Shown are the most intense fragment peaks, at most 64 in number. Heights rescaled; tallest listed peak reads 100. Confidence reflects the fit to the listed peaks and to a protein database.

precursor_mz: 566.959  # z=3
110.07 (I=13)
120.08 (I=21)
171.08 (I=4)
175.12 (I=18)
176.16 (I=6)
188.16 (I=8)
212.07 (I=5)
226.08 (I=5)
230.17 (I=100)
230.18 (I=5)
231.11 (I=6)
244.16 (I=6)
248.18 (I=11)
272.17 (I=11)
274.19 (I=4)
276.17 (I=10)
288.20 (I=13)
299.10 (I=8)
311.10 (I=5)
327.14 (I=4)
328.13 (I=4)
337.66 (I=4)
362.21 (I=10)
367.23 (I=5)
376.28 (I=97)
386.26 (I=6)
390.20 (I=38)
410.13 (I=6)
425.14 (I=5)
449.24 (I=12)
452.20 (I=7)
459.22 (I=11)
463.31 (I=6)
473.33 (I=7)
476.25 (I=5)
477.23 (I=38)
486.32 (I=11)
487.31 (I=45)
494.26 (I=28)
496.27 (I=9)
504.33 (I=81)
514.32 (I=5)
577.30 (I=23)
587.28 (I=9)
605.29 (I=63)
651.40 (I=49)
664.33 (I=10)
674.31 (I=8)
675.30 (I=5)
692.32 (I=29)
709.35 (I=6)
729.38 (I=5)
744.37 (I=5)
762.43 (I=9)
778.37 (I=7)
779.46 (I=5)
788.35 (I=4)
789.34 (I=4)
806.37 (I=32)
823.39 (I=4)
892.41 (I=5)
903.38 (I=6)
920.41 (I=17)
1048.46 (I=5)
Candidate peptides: {"(tmt)-C(cam)SQSNNQFQK(tmt)": "99%"}
Modifications: a TMT 6/10/11-plex tag on the N-terminus, carbamidomethylation on C1 and a TMT 6/10/11-plex tag on K10
Molecular formula: C65[13C]8H117N19[15N]2O23S
Share of listed intensity explained: 75%
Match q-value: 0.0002
Measured neutral mass: 1697.855 Da
Peak assignments: 120.08 Imm-F, 230.17 intact tag, 244.16 y_2-NH3(2+), 362.21 a_1, 376.28 y_1, 390.20 b_1, 449.24 a_2, 459.22 b_2-H2O, 477.23 b_2, 486.32 y_2-H2O, 487.31 y_2-NH3, 504.33 y_2, 577.30 a_3, 587.28 b_3-H2O, 605.29 b_3, 651.40 y_3, 664.33 a_4, 674.31 b_4-H2O, 675.30 b_4-NH3, 692.32 b_4, 762.43 y_4-NH3, 778.37 a_5, 779.46 y_4, 788.35 b_5-H2O, 789.34 b_5-NH3, 806.37 b_5, 892.41 a_6, 903.38 b_6-NH3, 920.41 b_6, 1048.46 b_7

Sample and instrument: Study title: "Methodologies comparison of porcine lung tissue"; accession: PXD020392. This one is from Sus scrofa domesticus. Sample conditions: material: lung tissue; tmt mix: control and hydrogen sulfide inhalation lung samples; fraction: fraction 4. Peptides were generated by digestion with trypsin. Instrument and fragmentation method: Orbitrap Fusion Lumos, HCD.